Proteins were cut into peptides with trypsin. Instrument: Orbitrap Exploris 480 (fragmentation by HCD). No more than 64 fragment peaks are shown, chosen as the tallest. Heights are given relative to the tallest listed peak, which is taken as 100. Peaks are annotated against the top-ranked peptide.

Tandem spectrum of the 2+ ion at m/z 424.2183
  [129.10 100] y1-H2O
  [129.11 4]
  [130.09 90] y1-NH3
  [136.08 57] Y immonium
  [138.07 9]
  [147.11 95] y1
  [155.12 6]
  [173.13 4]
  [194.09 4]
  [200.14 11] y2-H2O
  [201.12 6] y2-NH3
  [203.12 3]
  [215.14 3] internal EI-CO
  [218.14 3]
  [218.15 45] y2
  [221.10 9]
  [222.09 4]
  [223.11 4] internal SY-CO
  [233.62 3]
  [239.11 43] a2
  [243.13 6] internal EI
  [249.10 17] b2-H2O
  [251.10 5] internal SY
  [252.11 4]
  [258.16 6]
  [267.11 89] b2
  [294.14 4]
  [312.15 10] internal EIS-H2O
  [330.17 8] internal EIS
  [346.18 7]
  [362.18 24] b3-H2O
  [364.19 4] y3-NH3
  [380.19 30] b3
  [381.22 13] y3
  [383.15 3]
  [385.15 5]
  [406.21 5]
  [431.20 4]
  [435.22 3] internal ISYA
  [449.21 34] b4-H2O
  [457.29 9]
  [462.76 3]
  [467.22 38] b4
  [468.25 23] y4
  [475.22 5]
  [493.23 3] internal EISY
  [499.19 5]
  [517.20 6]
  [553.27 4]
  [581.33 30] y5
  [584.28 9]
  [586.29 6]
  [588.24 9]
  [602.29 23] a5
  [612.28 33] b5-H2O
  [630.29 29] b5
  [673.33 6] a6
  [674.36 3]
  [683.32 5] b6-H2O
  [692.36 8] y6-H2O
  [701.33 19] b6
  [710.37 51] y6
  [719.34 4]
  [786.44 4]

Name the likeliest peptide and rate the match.
1. HEISYAK	99%

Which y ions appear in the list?
y1, y2, y3, y4, y5 and y6.

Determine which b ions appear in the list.
b2, b3, b4, b5 and b6.

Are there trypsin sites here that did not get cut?
Missed cleavages: none.